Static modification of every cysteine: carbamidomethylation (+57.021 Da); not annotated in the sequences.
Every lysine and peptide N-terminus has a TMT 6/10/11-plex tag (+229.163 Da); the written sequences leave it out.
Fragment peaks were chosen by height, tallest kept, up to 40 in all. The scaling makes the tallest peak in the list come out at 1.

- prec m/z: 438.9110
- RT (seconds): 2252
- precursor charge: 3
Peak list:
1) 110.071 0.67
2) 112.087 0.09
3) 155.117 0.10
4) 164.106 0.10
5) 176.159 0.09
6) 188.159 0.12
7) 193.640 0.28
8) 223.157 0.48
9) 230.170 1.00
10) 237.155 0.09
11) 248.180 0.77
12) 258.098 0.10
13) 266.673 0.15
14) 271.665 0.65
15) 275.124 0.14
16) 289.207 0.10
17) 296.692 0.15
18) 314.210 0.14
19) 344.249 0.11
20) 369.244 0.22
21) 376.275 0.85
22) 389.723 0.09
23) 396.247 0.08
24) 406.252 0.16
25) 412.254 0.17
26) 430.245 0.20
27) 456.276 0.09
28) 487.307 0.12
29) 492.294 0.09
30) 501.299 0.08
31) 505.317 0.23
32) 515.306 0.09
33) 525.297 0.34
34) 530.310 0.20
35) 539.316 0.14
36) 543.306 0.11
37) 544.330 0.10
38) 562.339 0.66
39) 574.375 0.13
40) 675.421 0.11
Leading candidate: RSS[+79.9663]LGEK
Confidence: almost certain
Molecular formula: C47[13C]8H98N13[15N]2O19P
Error: +0.1 ppm
Explained intensity: 46%
Bonds covered: 6 of 6
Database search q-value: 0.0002
Taxon: Homo sapiens
Residues the ladder does not order: none
Explained peaks:
  112.09 immonium R-NH3
  193.64 b1(2+)
  230.17 intact tag
  237.16 b2(2+)
  271.67 b3-H3PO4(2+)
  376.28 y1
  406.25 parent-H3PO4(3+)
  456.28 b2-NH3
  487.31 y2-H2O
  505.32 y2
  544.33 y3-H2O
  562.34 y3
  675.42 y4

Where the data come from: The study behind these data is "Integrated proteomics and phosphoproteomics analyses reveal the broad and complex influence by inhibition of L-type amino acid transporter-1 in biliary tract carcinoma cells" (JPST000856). The biological source of the sample is Homo sapiens. Recorded for this sample: strain: KKU-100; material: biliary tract cancer cells; extract: IMAC phosphopeptide enrichment. Cleavage enzyme: trypsin. Analysis was carried out on Q Exactive.